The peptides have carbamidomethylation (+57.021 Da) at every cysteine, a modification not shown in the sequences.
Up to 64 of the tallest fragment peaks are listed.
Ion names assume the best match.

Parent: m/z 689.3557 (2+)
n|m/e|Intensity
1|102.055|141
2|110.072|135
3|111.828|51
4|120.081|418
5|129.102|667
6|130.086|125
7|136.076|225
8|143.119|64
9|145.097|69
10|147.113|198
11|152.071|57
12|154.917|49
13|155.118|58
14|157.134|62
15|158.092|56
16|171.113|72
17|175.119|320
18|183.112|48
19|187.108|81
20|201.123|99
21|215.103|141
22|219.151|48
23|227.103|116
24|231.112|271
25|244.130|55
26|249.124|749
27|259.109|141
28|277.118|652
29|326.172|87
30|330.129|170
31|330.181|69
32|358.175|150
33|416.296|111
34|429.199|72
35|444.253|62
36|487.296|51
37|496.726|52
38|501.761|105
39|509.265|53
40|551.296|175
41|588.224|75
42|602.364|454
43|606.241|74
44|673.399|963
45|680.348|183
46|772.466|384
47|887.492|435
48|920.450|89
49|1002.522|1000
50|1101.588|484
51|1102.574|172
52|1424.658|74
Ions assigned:
m/z 175.119: y1
m/z 416.296: y3
m/z 602.364: y5
m/z 673.399: y6
m/z 772.466: y7
m/z 887.492: y8
m/z 444.253: y8++
m/z 1002.522: y9
m/z 501.761: y9++
m/z 1101.588: y10
m/z 551.296: y10++
m/z 277.118: b2
m/z 606.241: b5
m/z 158.092: y1-NH3
m/z 259.109: b2-H2O
m/z 358.175: b3-H2O
m/z 588.224: b5-H2O
m/z 102.055: a1
m/z 249.124: a2
m/z 680.348: parent-H2O++
m/z 143.119: internal-VA-CO
m/z 171.113: internal-VA
m/z 187.108: internal-VD-CO
m/z 215.103: internal-VD
m/z 330.129: internal-VDD
m/z 429.199: internal-VDDV
m/z 120.081: imm(F)
Candidate peptides:
1) EFVDDVAGEIKR - 99%
Elemental formula: C60H96N16O21; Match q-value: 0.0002; Protein: Methionine--tRNA ligase (metG, B0MFJ8); Residues: 70-81; Species: Anaerostipes caccae; Measured neutral mass: 1376.697 Da

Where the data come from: Species in the dataset: Anaerostipes caccae and Pseudoramibacter alactolyticus. Experimental condition: material: cells; time: mid-exponential phase. Proteins were digested with trypsin. Instrument and fragmentation method: Q Exactive, HCD.